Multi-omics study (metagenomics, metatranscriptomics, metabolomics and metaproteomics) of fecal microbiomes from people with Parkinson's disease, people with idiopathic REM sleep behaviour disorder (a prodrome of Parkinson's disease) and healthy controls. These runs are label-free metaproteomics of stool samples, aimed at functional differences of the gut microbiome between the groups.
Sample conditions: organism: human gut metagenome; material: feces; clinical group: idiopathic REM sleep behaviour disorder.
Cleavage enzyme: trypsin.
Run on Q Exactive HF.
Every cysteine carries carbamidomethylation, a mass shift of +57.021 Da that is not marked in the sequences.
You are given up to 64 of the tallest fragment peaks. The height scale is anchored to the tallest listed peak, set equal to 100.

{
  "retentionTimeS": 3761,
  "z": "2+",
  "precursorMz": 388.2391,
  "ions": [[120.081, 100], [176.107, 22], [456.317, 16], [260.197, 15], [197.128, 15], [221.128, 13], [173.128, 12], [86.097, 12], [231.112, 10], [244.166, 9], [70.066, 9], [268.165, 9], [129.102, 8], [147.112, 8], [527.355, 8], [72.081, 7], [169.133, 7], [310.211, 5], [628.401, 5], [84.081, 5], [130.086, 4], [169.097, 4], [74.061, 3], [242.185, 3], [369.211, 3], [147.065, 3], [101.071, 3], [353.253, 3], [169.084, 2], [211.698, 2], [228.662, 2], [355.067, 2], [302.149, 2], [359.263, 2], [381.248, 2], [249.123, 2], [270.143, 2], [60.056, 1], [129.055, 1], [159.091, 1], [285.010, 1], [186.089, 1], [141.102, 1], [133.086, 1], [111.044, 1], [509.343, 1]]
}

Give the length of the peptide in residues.
It contains 7 residues.

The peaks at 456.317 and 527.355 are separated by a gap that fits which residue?
Measured gap 71.038 versus residue mass 71.037: a match to alanine (A).

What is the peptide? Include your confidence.
FTAPVIK (very strong, 99%)

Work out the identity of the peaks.
70.07 imm(P)
72.08 imm(V)
74.06 imm(T)
84.08 imm(K-NH3)
86.10 imm(L/I)
120.08 imm(F)
129.10 y1-H2O+
130.09 y1-NH3+
141.10 AP-CO internal
147.11 y1+
169.10 AP internal
169.13 PV-CO internal
197.13 PV internal
221.13 a2+
228.66 y4++
231.11 b2-H2O+
242.19 y2-H2O+
249.12 b2+
260.20 y2+
268.17 APV internal
270.14 TAP internal
302.15 b3-H2O+
310.21 PVI internal
359.26 y3+
369.21 TAPV internal
381.25 APVI internal
456.32 y4+
527.36 y5+
628.40 y6+

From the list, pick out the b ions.
b2.

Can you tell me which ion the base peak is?
At m/z 120.081 the ion is imm(F), which denotes the immonium ion of phenylalanine.

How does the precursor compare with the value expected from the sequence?
Calculated m/z: 388.2393; error: -0.4 ppm.

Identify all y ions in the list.
y1, y2, y3, y4, y5 and y6.